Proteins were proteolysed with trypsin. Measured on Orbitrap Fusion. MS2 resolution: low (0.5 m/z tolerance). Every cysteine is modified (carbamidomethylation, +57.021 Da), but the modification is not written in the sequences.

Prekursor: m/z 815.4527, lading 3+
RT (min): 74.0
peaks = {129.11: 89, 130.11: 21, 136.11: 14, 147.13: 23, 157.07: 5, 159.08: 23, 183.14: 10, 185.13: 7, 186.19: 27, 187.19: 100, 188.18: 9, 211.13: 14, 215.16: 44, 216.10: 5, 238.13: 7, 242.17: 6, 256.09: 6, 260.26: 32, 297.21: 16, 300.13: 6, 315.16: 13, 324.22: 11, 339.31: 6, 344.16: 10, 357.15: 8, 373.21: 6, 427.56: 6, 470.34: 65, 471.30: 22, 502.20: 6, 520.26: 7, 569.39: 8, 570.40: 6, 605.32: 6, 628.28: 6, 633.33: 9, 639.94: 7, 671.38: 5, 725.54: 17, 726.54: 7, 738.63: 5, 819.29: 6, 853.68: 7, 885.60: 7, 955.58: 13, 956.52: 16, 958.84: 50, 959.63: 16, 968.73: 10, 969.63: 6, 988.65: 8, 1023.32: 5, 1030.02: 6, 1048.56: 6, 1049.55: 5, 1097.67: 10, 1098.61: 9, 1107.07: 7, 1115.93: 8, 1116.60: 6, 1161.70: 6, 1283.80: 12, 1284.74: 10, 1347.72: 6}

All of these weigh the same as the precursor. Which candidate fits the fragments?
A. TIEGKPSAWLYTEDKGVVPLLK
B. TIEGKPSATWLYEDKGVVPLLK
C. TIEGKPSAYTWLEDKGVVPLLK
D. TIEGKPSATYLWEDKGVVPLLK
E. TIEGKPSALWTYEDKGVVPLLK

D
For the b and y ions, the match counts are 19 for A, 20 for B, 20 for C, 23 for D and 19 for E.

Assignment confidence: 99%
Identified fragments: y1-H2O (129.11), immonium Y (136.11), y1 (147.13), immonium W (159.08), a2 (187.19), b2 (215.16), y2-H2O (242.17), y2 (260.26), b3 (344.16), b7²⁺ (357.15), y8²⁺ (427.56), y4 (470.34), y4+i (471.30), y5 (569.39), y7 (725.54), y7+i (726.54), y8 (853.68), b9 (885.60), y17²⁺ (958.84), y9 (968.73), y9+i (969.63), b10 (1048.56), y10 (1097.67), y20²⁺ (1115.93), b11 (1161.70), y11 (1283.80), y11+i (1284.74), b12 (1347.72)